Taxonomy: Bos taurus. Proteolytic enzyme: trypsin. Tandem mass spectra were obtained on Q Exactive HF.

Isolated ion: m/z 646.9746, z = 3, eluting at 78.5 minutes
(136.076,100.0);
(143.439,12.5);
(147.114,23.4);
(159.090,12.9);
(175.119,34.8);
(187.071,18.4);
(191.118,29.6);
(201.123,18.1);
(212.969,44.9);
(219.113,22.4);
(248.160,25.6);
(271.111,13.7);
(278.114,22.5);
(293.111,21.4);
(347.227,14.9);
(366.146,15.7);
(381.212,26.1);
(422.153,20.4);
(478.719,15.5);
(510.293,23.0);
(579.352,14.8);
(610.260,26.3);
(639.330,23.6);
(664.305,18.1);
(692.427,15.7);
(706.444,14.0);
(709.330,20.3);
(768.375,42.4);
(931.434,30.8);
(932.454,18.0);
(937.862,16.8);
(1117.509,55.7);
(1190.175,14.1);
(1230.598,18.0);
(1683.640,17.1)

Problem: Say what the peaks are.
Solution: {"147.114": "y1", "248.160": "y2", "347.227": "y3", "510.293": "y4", "639.330": "y5", "768.375": "y6", "931.434": "y7", "1117.509": "y9", "1230.598": "y10", "219.113": "b2", "610.260": "b5", "709.330": "b6", "191.118": "a2", "187.071": "internal GE", "201.123": "internal VT", "278.114": "internal YN", "293.111": "internal EY", "422.153": "internal EYE", "136.076": "Imm-Y"}

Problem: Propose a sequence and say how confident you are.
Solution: AFYNNVLGEYEEYVTK
Chance of being right: 99%

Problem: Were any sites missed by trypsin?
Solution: No, none.

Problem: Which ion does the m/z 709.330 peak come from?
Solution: m/z 709.330 is b6: the first 6 residues (AFYNNV), charge 1+.

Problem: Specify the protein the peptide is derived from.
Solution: Ornithine aminotransferase, mitochondrial (OAT, Q3ZCF5), residues 114 to 129; number of other genes with the same peptide: 1.

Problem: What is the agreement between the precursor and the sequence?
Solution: m/z (calc) = 646.9755; error = -1.4 ppm.